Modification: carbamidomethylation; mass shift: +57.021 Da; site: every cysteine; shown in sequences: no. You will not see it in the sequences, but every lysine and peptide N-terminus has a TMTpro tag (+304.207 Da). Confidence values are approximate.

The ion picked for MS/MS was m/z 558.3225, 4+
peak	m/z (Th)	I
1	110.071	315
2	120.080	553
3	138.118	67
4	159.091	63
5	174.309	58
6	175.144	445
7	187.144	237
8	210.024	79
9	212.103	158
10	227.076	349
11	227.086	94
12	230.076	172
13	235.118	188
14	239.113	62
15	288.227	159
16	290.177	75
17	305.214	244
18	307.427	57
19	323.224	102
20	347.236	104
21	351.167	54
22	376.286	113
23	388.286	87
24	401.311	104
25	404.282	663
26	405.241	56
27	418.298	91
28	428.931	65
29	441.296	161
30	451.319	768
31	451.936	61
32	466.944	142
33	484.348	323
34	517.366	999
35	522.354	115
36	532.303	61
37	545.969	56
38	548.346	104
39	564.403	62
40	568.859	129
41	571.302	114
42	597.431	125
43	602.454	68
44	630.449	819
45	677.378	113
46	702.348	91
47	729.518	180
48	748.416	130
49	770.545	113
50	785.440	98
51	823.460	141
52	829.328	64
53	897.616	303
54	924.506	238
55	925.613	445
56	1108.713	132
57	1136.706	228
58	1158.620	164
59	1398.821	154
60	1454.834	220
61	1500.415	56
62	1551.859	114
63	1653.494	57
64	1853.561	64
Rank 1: VLLVVDEPHTDWAK [very strong]
Modified residues: only the fixed ones
Precursor mass error: -2.0 ppm
Explained intensity: 44%
Bond coverage: 9 of 13
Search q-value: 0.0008
Protein's organism: Rattus norvegicus
Interpreted peaks: {"110.07": "imm(H)", "159.09": "imm(W)", "235.12": "PH internal", "239.11": "HT internal", "305.21": "tag ion", "376.29": "a1", "404.28": "b1", "451.32": "y1", "517.37": "b2", "522.35": "y2", "571.30": "y7-NH3++", "602.45": "a3", "630.45": "b3", "729.52": "b4", "823.46": "y4", "924.51": "y5", "1158.62": "y7"}

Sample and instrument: The sample comes from Rattus norvegicus. Conditions of this sample: material: primary neurons. Proteins were subjected to digestion with trypsin. Data acquired on Orbitrap Exploris 480. Fragment m/z values are singly charged equivalents where a charge could be assigned, and as recorded otherwise.